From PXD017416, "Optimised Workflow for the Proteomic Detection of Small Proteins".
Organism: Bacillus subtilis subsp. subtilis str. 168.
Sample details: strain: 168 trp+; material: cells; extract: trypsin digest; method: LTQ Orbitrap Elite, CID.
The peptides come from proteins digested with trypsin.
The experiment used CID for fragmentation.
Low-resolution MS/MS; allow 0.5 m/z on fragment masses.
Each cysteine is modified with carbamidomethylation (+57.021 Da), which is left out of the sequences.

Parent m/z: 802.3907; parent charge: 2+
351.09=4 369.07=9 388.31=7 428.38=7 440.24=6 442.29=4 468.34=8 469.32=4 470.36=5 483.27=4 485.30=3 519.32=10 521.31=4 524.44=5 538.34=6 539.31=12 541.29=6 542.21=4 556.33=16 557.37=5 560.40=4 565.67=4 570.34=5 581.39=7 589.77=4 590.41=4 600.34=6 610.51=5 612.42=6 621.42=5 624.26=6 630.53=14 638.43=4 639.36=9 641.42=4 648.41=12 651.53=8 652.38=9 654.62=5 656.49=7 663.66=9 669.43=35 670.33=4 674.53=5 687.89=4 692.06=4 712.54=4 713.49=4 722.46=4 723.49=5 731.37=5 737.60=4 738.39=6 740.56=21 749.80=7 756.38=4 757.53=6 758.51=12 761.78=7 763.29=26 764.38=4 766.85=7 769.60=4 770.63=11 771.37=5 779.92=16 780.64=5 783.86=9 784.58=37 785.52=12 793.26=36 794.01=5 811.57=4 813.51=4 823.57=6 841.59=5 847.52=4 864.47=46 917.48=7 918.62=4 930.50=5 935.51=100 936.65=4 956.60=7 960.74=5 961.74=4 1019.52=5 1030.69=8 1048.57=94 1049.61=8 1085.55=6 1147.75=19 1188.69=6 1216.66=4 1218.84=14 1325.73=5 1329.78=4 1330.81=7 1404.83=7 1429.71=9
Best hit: AQGEAVIATDEMNVR
Certainty: secure, 99%
Competing matches: none
Formula: C65H110N20O25S
Calculated mass: 1602.7672 Da
Explained intensity: 60%
Backbone bonds with an ion: 11 of 14
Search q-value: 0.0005
Protein: Putative N-acetylmuramoyl-L-alanine amidase YrvJ (yrvJ, O32041)
Residues: 28-42
Measured neutral mass: 1602.767 Da
Specificity: one end was not made by the enzyme
Order not shown by the fragments: A1-Q2, G3-E4, N13-V14
Assignments:
ion	m/z
b4-NH3	369.07
y3	388.31
b5-NH3	440.24
y4	519.32
b6-H2O	538.34
b6-NH3	539.31
b6	556.33
b6 isotope	557.37
a7	641.42
y5	648.41
b7-NH3	652.38
b7	669.43
b7 isotope	670.33
b8-H2O	722.46
b8-NH3	723.49
b8	740.56
y6	763.29
y6 isotope	764.38
precursor-H2O²⁺	793.26
a9	813.51
b9-H2O	823.57
b9	841.59
y7-NH3	847.52
y7	864.47
y8-H2O	917.48
y8-H2O isotope	918.62
y8	935.51
y8 isotope	936.65
b10	956.60
y9	1048.57
y9 isotope	1049.61
b11	1085.55
y10	1147.75
b12	1216.66
y11	1218.84
y12-H2O	1329.78
y13	1404.83
b14	1429.71